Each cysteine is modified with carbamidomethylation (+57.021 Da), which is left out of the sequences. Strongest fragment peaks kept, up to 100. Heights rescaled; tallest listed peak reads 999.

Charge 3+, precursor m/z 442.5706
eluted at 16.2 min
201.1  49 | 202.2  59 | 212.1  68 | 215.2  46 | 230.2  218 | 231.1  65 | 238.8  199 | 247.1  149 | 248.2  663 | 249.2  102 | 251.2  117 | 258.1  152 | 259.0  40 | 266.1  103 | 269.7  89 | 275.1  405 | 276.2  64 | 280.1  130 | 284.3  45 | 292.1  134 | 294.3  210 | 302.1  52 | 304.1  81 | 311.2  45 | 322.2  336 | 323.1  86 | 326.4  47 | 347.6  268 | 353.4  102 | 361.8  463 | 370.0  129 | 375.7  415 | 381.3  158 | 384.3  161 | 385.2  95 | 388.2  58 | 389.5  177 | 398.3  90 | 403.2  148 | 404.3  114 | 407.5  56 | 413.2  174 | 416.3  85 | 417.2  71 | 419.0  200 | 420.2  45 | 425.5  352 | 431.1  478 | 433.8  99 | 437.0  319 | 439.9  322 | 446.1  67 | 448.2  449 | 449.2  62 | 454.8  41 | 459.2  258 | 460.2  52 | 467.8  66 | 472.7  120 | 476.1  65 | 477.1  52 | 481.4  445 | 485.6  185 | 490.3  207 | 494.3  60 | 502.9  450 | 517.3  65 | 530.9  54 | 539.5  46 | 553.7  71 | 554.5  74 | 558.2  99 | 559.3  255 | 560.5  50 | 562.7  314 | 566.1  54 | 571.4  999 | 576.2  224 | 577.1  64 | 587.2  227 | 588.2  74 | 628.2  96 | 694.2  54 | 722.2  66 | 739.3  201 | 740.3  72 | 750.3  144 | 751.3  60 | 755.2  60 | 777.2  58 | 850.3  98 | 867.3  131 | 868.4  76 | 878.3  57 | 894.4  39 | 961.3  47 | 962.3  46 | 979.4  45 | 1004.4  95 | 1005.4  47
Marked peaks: 248.2 = y2 +TK | 448.2 = y4 +TV | 576.2 = y5 +Q | 739.3 = y6 +Y | 370.0 = y6²⁺ | 867.3 = y7 +Q | 1004.4 = y8 +H | 502.9 = y8²⁺ | 571.4 = y9²⁺ +H | 381.3 = y9³⁺ | 628.2 = y10²⁺ +L | 419.0 = y10³⁺ | 322.2 = b3 +ALH | 459.2 = b4 +H | 587.2 = b5 +Q | 294.3 = b5²⁺ | 750.3 = b6 +Y | 375.7 = b6²⁺ | 878.3 = b7 +Q | 439.9 = b7²⁺ | 979.4 = b8 +T | 490.3 = b8²⁺ | 304.1 = b3-H2O | 481.4 = b8-H2O²⁺ | 230.2 = b4²⁺ or y2-H2O | 449.2 = y4 isotope | 460.2 = b4 isotope | 577.1 = y5 isotope | 588.2 = b5 isotope | 740.3 = y6 isotope | 751.3 = b6 isotope | 868.4 = y7 isotope | 1005.4 = y8 isotope
Proposed sequence: ALHHQYQTVTK (prob. 0.99)
Modified residues: none | Formula: C59H92N18O17 | Intensity explained: 48% | Bonds covered: 9 of 10 | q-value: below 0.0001 | Source protein: Putative teichuronic acid biosynthesis glycosyltransferase TuaC (tuaC, O32272) | Protein positions: 376-386 | Measured neutral mass: 1324.690 Da | Stretches of unproven order: T10-K11

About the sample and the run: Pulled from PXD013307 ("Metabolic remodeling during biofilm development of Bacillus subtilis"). The sample comes from Bacillus subtilis subsp. subtilis NCIB 3610 = ATCC 6051 = DSM 10. The sample: strain: NCIB 3610; material: pellicle biofilm cells; time: 32 h. Cleaved with trypsin. MS/MS fragmentation: HCD. Fragment tolerance: 0.5 m/z.